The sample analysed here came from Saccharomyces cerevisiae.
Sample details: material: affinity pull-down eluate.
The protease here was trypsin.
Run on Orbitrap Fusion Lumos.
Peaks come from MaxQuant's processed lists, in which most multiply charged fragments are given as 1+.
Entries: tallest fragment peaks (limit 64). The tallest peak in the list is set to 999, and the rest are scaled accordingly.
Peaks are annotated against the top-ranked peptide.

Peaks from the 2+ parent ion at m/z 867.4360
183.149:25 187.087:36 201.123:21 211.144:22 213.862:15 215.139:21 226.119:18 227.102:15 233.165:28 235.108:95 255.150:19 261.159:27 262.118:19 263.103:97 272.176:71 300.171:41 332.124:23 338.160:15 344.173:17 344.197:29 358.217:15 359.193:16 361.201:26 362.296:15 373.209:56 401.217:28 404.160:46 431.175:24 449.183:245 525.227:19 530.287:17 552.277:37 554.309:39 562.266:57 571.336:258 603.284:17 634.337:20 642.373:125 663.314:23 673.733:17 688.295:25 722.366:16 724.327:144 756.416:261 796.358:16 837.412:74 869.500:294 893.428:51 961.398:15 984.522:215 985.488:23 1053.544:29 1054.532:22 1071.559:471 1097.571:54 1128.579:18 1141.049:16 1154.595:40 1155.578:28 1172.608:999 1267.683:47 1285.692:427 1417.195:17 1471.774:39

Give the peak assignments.
183.149,internal PL-CO
211.144,internal PL
215.139,internal LT
235.108,a2
263.103,b2
272.176,internal WL-CO
300.171,internal WL
344.173,y2-NH3
361.201,y2
401.217,internal WLT
431.175,b3-H2O
449.183,b3
554.309,y4-NH3
562.266,b4
571.336,y4
642.373,y5
663.314,b5
756.416,y6
869.500,y7
984.522,y8
1053.544,y9-H2O
1054.532,y9-NH3
1071.559,y9
1154.595,y10-H2O
1155.578,y10-NH3
1172.608,y10
1267.683,y11-H2O
1285.692,y11
1471.774,y12

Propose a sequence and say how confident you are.
- DFWLTSDINAPLWR: 99%

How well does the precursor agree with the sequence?
Since the calculated m/z is 867.4359, the error works out to +0.1 ppm.